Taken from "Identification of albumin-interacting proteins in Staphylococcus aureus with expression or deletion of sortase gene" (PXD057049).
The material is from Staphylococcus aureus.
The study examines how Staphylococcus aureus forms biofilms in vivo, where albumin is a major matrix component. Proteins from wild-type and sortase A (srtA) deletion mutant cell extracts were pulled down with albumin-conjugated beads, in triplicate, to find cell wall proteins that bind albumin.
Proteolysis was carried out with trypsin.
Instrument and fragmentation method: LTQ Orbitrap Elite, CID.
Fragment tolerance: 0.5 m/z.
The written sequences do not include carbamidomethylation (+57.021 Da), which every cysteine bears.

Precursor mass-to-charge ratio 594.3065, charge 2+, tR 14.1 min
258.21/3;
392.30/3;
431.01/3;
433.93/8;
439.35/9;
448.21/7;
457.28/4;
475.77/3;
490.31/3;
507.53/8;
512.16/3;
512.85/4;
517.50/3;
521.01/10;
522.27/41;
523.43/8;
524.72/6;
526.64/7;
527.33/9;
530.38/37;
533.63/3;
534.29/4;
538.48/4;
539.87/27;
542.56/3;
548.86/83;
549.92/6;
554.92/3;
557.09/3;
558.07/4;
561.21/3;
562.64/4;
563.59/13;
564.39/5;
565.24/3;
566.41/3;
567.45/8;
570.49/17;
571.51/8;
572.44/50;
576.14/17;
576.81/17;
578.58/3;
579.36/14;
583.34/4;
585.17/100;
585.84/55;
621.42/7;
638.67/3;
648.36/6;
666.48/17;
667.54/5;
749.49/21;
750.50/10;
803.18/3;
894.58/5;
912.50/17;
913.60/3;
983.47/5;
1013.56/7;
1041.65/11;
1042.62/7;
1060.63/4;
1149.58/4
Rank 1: RYSDVKYEK [0.98]
Mods: none
Molecular formula: C53H82N14O17
Error: +0.2 ppm
Explained intensity: 36%
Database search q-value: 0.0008
Protein: DNA-directed RNA polymerase subunit beta' (rpoC, P60284)
Location: 1183-1191
Organism: Staphylococcus aureus
Neutral mass: 1186.598 Da
Order not fixed by the main ion series: R1-D4
Ion assignments: 585.17 is precursor-H2O++, 522.27 is b4, 749.49 is b6, 912.50 is b7, 666.48 is y5, 1041.65 is b8, 750.50 is b6 13C, 439.35 is y3, 567.45 is y4, 507.53 is y8-H2O++, 523.43 is b4 13C, 621.42 is b5, 1042.62 is b8 13C, 894.58 is b7-H2O, 667.54 is y5 13C, 913.60 is b7 13C, 258.21 is y2-H2O